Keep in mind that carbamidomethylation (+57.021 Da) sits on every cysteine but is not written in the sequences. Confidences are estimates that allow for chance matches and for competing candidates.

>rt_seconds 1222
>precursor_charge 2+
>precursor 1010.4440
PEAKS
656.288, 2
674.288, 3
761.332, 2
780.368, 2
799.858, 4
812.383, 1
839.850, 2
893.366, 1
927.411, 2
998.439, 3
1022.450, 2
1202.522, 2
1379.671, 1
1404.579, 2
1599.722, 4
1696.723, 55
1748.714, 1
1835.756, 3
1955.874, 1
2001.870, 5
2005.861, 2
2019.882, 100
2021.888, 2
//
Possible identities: {"LASASDESGGFADM[+15.9949]QQFSR": "fairly confident"}
Mods: oxidation on M14 | Chemical formula: C83H126N24O33S | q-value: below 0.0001 | Order taken from the database: L1-A2, A4-E7, G10-F11, M14-R19
What each peak is: 812.383 (y6+) | 927.411 (y7+ +D) | 998.439 (y8+ +A) | 1202.522 (y10+ +GF) | 1748.714 (y16+) | 1835.756 (y17+ +S) | 674.288 (b7+) | 761.332 (b8+ +S) | 1022.450 (b11+ +GGF) | 656.288 (b7-H2O+) | 2019.882 (parent+)

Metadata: organism=Phytophthora nicotianae. Recorded for this sample: material: zoospore flagella membrane fraction; time: zoospore stage; medium: V8 liquid medium, then 2% water agar for 7 days, zoospores released in water; extract: membrane-enriched (Mem-PER), SDS-PAGE gel band in-gel tryptic digest. Protein cleavage by trypsin. The instrument used was timsTOF Pro.